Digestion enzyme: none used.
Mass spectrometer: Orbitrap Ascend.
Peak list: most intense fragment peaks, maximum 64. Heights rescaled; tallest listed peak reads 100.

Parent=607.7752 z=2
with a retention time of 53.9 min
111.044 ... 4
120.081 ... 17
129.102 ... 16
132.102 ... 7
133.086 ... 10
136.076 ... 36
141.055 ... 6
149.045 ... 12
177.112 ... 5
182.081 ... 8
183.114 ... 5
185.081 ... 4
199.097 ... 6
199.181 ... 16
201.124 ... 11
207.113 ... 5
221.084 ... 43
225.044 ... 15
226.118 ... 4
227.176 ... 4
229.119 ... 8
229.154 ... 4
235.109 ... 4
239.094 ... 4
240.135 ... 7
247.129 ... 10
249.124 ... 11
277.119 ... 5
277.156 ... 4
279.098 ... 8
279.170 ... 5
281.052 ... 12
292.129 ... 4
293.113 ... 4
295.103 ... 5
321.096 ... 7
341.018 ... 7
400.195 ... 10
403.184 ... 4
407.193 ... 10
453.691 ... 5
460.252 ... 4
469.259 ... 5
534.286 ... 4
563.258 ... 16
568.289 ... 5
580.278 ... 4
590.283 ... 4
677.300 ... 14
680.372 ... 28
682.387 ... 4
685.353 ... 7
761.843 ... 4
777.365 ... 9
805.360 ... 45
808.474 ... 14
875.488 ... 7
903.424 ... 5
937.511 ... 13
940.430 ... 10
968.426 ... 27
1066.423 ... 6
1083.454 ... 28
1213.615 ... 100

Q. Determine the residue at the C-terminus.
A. L/I (leucine or isoleucine).

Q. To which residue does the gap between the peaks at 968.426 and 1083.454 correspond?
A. Observed difference: 115.028. Matching residue: aspartate (D). Residue mass: 115.027.

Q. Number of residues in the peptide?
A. Number of residues: 9.

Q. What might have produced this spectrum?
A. RENYNQYDL, 99%

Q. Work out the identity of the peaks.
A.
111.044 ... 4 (unassigned)
120.081 ... 17 (unassigned)
129.102 ... 16 (unassigned)
132.102 ... 7 (y1+)
133.086 ... 10 (unassigned)
136.076 ... 36 (imm(Y))
141.055 ... 6 (unassigned)
149.045 ... 12 (unassigned)
177.112 ... 5 (unassigned)
182.081 ... 8 (unassigned)
183.114 ... 5 (unassigned)
185.081 ... 4 (unassigned)
199.097 ... 6 (unassigned)
199.181 ... 16 (unassigned)
201.124 ... 11 (unassigned)
207.113 ... 5 (unassigned)
221.084 ... 43 (unassigned)
225.044 ... 15 (unassigned)
226.118 ... 4 (unassigned)
227.176 ... 4 (unassigned)
229.119 ... 8 (y2-H2O+)
229.154 ... 4 (unassigned)
235.109 ... 4 (unassigned)
239.094 ... 4 (unassigned)
240.135 ... 7 (unassigned)
247.129 ... 10 (y2+)
249.124 ... 11 (unassigned)
277.119 ... 5 (unassigned)
277.156 ... 4 (unassigned)
279.098 ... 8 (unassigned)
279.170 ... 5 (unassigned)
281.052 ... 12 (unassigned)
292.129 ... 4 (unassigned)
293.113 ... 4 (unassigned)
295.103 ... 5 (unassigned)
321.096 ... 7 (unassigned)
341.018 ... 7 (unassigned)
400.195 ... 10 (b3+)
403.184 ... 4 (b6++)
407.193 ... 10 (unassigned)
453.691 ... 5 (unassigned)
460.252 ... 4 (unassigned)
469.259 ... 5 (unassigned)
534.286 ... 4 (unassigned)
563.258 ... 16 (b4+)
568.289 ... 5 (unassigned)
580.278 ... 4 (unassigned)
590.283 ... 4 (unassigned)
677.300 ... 14 (b5+)
680.372 ... 28 (unassigned)
682.387 ... 4 (unassigned)
685.353 ... 7 (unassigned)
761.843 ... 4 (unassigned)
777.365 ... 9 (a6+)
805.360 ... 45 (b6+)
808.474 ... 14 (unassigned)
875.488 ... 7 (unassigned)
903.424 ... 5 (unassigned)
937.511 ... 13 (unassigned)
940.430 ... 10 (a7+)
968.426 ... 27 (b7+)
1066.423 ... 6 (b8-NH3+)
1083.454 ... 28 (b8+)
1213.615 ... 100 (unassigned)